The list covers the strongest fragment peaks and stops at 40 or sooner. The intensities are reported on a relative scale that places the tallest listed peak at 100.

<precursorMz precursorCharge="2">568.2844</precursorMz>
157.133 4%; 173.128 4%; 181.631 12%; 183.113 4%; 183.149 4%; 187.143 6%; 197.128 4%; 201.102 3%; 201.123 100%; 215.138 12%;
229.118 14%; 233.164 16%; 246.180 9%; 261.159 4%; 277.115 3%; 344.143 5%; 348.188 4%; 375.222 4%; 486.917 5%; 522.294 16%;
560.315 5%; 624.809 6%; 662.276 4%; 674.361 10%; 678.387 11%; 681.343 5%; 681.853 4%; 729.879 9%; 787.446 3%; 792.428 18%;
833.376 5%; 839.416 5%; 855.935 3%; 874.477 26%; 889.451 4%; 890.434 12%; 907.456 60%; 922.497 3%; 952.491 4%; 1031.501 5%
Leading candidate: DIDNGVFEVK - 99%
Modified residues: none
Theoretical neutral mass: 1134.5557 Da
Mass error: -1.3 ppm
Explained intensity: 58%
Bonds covered: 6 of 9
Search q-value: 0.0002
Protein: Import motor subunit, mitochondrial (SSC1, P0CS90)
Organism: Saccharomyces cerevisiae
Order not shown by the fragments: D1-I2, G5-V6, V9-K10
Identified fragments:
157.133 4% ?; 173.128 4% ?; 181.631 12% ?; 183.113 4% ?; 183.149 4% ?; 187.143 6% ?; 197.128 4% ?; 201.102 3% ?; 201.123 100% a2; 215.138 12% ?;
229.118 14% b2; 233.164 16% ?; 246.180 9% y2; 261.159 4% ?; 277.115 3% ?; 344.143 5% b3; 348.188 4% ?; 375.222 4% y3; 486.917 5% ?; 522.294 16% y4;
560.315 5% ?; 624.809 6% ?; 662.276 4% ?; 674.361 10% ?; 678.387 11% y6; 681.343 5% ?; 681.853 4% ?; 729.879 9% ?; 787.446 3% ?; 792.428 18% y7;
833.376 5% ?; 839.416 5% ?; 855.935 3% ?; 874.477 26% ?; 889.451 4% y8-H2O; 890.434 12% y8-NH3; 907.456 60% y8; 922.497 3% ?; 952.491 4% ?; 1031.501 5% ?

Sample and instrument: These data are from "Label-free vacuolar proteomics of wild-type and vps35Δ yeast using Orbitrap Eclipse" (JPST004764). Biological source: Saccharomyces cerevisiae. Digest: trypsin. The measurements used Orbitrap Eclipse as the mass spectrometer and HCD for fragmentation.